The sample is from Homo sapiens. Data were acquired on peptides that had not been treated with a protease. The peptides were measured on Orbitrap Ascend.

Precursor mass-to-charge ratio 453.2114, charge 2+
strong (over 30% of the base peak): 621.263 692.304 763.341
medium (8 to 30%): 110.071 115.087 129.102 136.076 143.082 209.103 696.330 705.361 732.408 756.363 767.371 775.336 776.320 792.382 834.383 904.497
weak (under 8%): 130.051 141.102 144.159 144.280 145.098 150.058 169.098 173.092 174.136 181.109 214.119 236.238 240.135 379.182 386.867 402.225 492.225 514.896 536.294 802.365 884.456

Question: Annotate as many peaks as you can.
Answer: 115.087 = a2; 143.082 = b2; 150.058 = y1; 214.119 = b3; 492.225 = y4; 621.263 = y5; 692.304 = y6; 756.363 = b8; 763.341 = y7; 834.383 = y8

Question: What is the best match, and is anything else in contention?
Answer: AAAAERGEM
Confidence: 99%

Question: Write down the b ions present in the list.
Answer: b2, b3 and b8.